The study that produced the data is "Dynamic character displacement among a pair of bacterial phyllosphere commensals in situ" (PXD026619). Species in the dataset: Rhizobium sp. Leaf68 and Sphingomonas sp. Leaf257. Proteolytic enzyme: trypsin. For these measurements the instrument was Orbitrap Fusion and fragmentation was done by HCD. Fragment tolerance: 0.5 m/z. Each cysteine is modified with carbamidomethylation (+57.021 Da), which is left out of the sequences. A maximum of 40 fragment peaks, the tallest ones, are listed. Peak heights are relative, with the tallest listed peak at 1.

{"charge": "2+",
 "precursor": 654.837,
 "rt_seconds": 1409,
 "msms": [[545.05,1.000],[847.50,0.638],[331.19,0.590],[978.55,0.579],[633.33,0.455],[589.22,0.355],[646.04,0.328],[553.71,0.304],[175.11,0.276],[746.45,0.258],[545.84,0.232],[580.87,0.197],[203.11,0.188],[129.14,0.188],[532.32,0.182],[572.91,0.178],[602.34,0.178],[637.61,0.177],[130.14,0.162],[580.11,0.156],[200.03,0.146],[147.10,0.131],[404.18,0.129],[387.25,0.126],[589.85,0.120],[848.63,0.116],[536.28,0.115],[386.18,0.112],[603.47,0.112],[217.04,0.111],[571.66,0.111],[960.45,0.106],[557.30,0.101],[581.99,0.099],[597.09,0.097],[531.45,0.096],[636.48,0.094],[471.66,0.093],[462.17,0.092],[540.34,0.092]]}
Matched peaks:
y1-H2O: 129.14
y1: 147.10
a2: 175.11
b2: 203.11
b3: 331.19
y3-H2O: 386.18
y3-NH3: 387.25
y3: 404.18
b4: 462.17
y4: 532.32
y9²⁺: 553.71
y10²⁺: 589.22
y5: 633.33
precursor-H2O²⁺: 646.04
y6: 746.45
y7: 847.50
y7 M+1: 848.63
y8: 978.55
Ranked matches:
#1 MAQMTITKQEK | 99%
Modifications: none; Calculated monoisotopic mass: 1307.6577 Da; Matched intensity: 57%; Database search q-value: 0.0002; Observed mass: 1307.659 Da